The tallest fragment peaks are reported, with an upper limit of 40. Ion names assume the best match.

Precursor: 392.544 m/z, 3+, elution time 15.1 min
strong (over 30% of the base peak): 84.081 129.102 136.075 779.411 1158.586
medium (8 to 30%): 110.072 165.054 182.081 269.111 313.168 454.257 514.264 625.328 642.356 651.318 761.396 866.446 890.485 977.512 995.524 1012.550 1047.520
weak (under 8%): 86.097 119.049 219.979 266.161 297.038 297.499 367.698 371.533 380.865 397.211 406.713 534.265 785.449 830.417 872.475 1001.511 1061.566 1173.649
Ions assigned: 182.08 y1+, 269.11 y2+, 397.21 y3+, 534.27 y4+, 1047.52 y8+, 642.36 b5+, 779.41 b6+, 454.26 b7++, 625.33 b5-NH3+, 313.17 b5-NH3++, 761.40 b6-H2O+, 890.49 b7-NH3+, 977.51 b8-NH3+, 266.16 int HK, 514.26 int IRED, 84.08 immonium K-NH3, 86.10 immonium L/I, 110.07 immonium H, 136.08 immonium Y
Matches: {"KIREDHKSY": 0.99}
Monoisotopic mass: 1174.6095 Da
Explained intensity: 67%
Cleavages seen: 5 of 8
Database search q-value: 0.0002
Protein: Mitochondrial Rho GTPase 1 (RHOT1, Q8IXI2)
Residues: 448-456
Species: Homo sapiens
Residues whose order the peaks leave open: I2-D5

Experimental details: Biological source: Homo sapiens. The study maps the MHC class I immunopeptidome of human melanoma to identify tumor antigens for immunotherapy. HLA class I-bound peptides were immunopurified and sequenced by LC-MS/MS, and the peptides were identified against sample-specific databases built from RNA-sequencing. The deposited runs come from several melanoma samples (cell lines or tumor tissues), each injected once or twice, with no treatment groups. Sample details: extract: MHC class I immunoprecipitated peptides. Note that the peptides were measured with no protease digestion. The peptides were measured on orbitrap.